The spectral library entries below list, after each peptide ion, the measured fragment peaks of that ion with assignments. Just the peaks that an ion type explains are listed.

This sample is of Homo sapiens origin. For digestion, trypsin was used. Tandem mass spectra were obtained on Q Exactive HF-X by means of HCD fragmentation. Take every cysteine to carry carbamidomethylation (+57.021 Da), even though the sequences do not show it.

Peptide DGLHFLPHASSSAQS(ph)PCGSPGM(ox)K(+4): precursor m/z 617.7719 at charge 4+
388.249/625 y4-CH4SO
395.199/445 y8-CH4SO 2+
423.200/332 b4
427.196/511 y8 2+
452.249/758 y4
459.236/590 b8 2+
532.303/411 y6-CH4SO
538.272/274 b10 2+
570.264/304 b5
596.305/751 y6
651.818/554 b13-H2O 2+
652.319/600 b13-H2O 2+ isotope
660.821/285 b13 2+
683.352/999 b6
692.339/309 y7-CH4SO
724.854/451 b14 2+
756.333/442 y7
789.390/420 y8-CH4SO
853.390/381 y8
Probability: 95%

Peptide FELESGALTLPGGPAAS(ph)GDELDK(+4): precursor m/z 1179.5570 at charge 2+
243.135/37 EL internal
249.125/39 a2
277.119/115 b2
390.204/59 b3
508.291/27 y4
519.253/30 b4
663.300/24 b6
680.343/40 y6
716.335/31 b7-H2O
734.338/71 b7
749.362/37 y7-H3PO4
819.425/24 a8
820.405/56 y8-H3PO4
847.429/39 b8
930.457/119 b9-H2O
948.466/60 b9
988.490/71 y10-H3PO4
1043.538/56 b10-H2O
1045.516/87 y11-H3PO4
1061.552/31 b10
1086.473/42 y10
1102.533/63 y12-H3PO4
1199.585/999 y13-H3PO4
1279.565/34 y13-H2O
1280.542/24 y13-NH3
1297.561/334 y13
1312.677/102 y14-H3PO4
1410.642/25 y14
1413.708/137 y15-H3PO4
1511.689/71 y15
1526.800/77 y16-H3PO4
1597.833/35 y17-H3PO4
1624.782/32 y16
1654.861/34 y18-H3PO4
1741.906/46 y19-H3PO4
Probability: 99%

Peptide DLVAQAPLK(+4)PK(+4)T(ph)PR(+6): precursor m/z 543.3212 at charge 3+
200.103/91 AQ internal
201.124/999 a2
211.110/54 b2-H2O
211.144/38 PL internal
229.118/408 b2
271.141/56 AQA internal
278.192/719 y2
282.182/39 APL internal
299.171/81 VAQ internal
328.187/83 b3
343.264/127 PLK(+4) internal
361.229/63 y3-H3PO4
370.206/28 VAQA internal
414.302/35 APLK(+4) internal
466.834/64 y8-H3PO4 2+
502.351/92 y9-H3PO4 2+
515.823/100 y8 2+
551.344/64 y9 2+
566.384/38 y10-H3PO4 2+
590.402/104 y5-H3PO4
601.899/233 y11-H3PO4 2+
650.888/187 y11 2+
651.432/208 y12-H3PO4 2+
688.380/142 y5
700.423/120 y12 2+
932.663/135 y8-H3PO4
1003.708/27 y9-H3PO4
1030.641/96 y8
Probability: 99%

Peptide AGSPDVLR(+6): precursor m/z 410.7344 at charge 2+
216.097/148 b3
224.104/66 GSP-H2O internal
242.114/84 GSP internal
245.657/185 y4-H2O 2+
294.225/224 y2
303.189/999 y5 2+
312.154/74 PDV internal
337.700/224 y6-H2O 2+
346.706/80 y6 2+
366.211/125 y7-H2O 2+
393.292/603 y3
508.318/698 y4
605.371/998 y5
692.403/139 y6
749.423/211 y7
Probability: 99%

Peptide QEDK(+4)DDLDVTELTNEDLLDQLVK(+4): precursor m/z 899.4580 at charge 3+
201.123/229 VT internal
213.087/221 TE-H2O internal
215.140/209 LT internal
231.098/418 TE internal
250.205/599 y2
359.119/238 NED internal
482.219/232 b8 2+
491.349/470 y4
531.751/240 b9 2+
573.261/500 b10-H2O 2+
606.373/536 y5
637.788/425 b11-H2O 2+
646.788/227 b11 2+
719.461/774 y6
831.371/201 b7-NH3
832.541/411 y7
946.389/407 b8-NH3
947.580/821 y8
963.433/271 b8
1062.478/388 b9
1076.619/517 y9
1094.505/196 b19-H2O 2+
1146.506/274 b10-NH3
1190.667/999 y10
1291.693/951 y11
1404.780/241 y12
Probability: 99%

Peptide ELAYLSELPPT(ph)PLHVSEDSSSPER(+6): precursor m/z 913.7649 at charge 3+
201.124/127 LS internal
207.113/53 AY-CO internal
215.139/184 a2
235.108/51 AY internal
243.134/236 b2
296.161/106 b3-H2O
314.171/277 b3
330.166/102 LSE internal
348.194/108 LAY internal
376.128/205 PPT(ph) internal
449.241/71 a4
459.225/121 b4-H2O
477.234/92 b4
572.304/75 b5-H2O
590.320/87 b5
618.286/136 y11 2+
668.333/173 y6
723.347/109 y13 2+
764.869/353 y14-H3PO4 2+
783.356/57 y7
788.386/71 b7-H2O
806.399/62 b7
813.388/71 y15-H3PO4 2+
813.885/90 y15-H3PO4 2+ isotope
861.922/587 b15-H2O 2+
870.927/175 b15 2+
901.911/62 y16-H2O 2+
910.913/999 y16 2+
918.468/92 y17-H3PO4 2+
918.969/150 y17-H3PO4 2+ isotope
967.452/74 y17 2+
999.434/162 y9
1026.490/147 y19-H3PO4 2+
1075.487/157 y19 2+
1083.039/53 y20-H3PO4 2+
1098.498/148 y10
1132.044/65 y20 2+
1235.556/187 y11
1445.698/401 y13
1625.763/109 y15-H3PO4
Probability: 99%